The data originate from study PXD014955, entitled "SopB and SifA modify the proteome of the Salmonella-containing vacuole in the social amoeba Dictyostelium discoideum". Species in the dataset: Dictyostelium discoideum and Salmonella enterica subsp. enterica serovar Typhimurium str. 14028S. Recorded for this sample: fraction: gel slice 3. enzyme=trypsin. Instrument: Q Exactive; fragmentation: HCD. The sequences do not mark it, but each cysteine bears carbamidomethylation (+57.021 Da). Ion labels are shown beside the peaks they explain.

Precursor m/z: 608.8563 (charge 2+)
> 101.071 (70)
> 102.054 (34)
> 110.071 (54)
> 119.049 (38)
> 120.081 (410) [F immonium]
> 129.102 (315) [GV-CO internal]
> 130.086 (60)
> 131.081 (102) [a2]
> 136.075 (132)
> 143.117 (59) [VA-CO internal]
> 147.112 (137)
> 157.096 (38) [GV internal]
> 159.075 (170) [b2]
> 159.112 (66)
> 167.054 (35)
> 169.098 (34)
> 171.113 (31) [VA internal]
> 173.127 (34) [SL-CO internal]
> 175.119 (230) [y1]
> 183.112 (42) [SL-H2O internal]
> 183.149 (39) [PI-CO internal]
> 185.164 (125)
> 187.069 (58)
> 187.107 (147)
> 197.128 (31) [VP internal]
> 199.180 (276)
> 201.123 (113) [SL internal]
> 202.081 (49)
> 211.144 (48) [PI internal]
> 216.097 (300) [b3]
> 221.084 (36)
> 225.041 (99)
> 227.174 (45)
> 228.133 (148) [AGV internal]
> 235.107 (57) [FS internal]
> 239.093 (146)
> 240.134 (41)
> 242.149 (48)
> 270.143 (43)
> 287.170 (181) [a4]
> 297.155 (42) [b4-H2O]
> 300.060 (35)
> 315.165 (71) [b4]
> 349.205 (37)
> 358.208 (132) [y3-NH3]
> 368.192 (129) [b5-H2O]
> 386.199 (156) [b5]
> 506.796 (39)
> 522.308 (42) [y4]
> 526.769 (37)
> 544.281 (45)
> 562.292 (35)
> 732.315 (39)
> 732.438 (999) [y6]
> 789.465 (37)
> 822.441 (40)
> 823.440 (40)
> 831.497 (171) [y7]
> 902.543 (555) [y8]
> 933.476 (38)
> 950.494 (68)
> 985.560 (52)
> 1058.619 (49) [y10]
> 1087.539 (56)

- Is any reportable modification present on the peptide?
  No, nothing to report.

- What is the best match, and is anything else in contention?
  {"SAGVAVPIFSLR": 0.99}

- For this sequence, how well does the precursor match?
  The calculated value is m/z 608.8561, and the resulting error is +0.4 ppm.

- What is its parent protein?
  4-alpha-glucanotransferase (DDB_G0284259, Q54PW3, Dictyostelium discoideum), residues 257 to 268.